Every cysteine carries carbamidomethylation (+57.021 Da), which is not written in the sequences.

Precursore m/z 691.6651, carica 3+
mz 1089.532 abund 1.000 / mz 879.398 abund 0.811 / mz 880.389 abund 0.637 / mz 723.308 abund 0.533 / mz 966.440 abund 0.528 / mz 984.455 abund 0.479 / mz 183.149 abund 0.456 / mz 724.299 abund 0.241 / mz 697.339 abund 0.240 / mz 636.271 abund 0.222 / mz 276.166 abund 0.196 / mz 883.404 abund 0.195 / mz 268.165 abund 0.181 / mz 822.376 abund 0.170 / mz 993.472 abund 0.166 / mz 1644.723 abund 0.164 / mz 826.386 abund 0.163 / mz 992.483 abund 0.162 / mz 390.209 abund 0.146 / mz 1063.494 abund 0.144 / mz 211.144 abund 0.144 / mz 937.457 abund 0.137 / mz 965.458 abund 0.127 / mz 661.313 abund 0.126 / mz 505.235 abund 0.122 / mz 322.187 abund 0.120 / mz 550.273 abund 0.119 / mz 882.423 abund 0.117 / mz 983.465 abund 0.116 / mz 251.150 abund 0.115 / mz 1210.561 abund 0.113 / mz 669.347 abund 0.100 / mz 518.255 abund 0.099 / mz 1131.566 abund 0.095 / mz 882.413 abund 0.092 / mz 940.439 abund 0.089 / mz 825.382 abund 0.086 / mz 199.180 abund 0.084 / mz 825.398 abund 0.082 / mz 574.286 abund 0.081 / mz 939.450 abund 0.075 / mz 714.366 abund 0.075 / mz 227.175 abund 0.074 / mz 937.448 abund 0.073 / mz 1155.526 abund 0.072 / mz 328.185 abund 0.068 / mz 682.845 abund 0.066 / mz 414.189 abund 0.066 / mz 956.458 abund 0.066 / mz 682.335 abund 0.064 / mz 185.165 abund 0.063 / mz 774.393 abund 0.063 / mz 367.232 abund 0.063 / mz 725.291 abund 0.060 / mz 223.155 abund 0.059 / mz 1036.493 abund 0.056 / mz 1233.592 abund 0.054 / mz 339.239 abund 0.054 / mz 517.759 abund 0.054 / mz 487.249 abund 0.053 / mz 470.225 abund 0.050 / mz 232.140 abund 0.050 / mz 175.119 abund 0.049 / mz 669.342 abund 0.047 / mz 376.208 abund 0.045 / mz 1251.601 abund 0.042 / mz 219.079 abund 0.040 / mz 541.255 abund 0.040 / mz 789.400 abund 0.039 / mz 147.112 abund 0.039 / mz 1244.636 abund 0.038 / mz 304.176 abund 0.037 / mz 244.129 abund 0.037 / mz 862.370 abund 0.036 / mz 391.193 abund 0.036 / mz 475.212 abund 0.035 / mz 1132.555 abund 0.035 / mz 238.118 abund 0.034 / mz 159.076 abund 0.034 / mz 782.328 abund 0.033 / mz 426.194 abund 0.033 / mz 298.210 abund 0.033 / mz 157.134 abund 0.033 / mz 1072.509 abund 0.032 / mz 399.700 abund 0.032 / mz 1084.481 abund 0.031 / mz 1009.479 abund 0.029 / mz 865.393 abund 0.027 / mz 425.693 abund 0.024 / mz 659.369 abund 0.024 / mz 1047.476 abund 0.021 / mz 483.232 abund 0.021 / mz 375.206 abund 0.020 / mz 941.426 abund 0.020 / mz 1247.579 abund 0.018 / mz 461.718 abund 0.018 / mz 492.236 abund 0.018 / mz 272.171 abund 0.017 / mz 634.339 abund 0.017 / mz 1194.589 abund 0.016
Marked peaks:
175.119  y1+ +R
276.166  y2+ +T
390.209  y3+ +N
505.235  y4+ +D
636.271  y5+ +M
723.308  y6+ +S
822.376  y7+ +V
879.398  y8+ +G
992.483  y9+ +I
1089.532  y10+ +P
322.187  b3+ +AIH
550.273  b6+ +GGN
697.339  b7+ +F
826.386  b8+ +Q[+0.9840]
883.404  b9+ +G
984.455  b10+ +T
541.255  b11++ +P
1194.589  b12+ +I
1251.601  b13+ +G
862.370  y8-NH3+
1072.509  y10-NH3+
304.176  b3-H2O+
865.393  b9-H2O+
966.440  b10-H2O+
1063.494  b11-H2O+
1233.592  b13-H2O+
941.426  b19-NH3++
157.134  a2+
669.347  a7+
956.458  a10+
159.076  int GT
183.149  int PI-CO
211.144  int PI
219.079  int SM
223.155  int IH-CO
244.129  int GVS
251.150  int IH
268.165  int PIG
367.232  int PIGV
Candidate: AIHGGNFQ[+0.9840]GTPIGVSMDNTR
P(correct): 98%
Modifications: deamidation on Q8
Chemical formula: C87H137N27O30S
Theoretical neutral mass: 2071.9745 Da
Precursor error: -0.5 ppm
Matched intensity: 61%
Backbone bonds with an ion: 15 of 19
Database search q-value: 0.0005
Precursor neutral mass: 2071.973 Da
Order not shown by the fragments: A1-H3, G4-N6

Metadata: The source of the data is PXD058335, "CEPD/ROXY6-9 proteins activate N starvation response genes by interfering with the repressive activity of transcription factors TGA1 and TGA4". The analysed material came from Arabidopsis thaliana. Experimental condition: strain: Col-0; material: root; treatment: biotin 150 µM, 1 h; extract: streptavidin pull-down of biotinylated proteins. The enzyme used for digestion was trypsin. The instrument used was Q Exactive HF. Processing: isotope clusters collapsed and converted to charge 1; other peaks left as measured.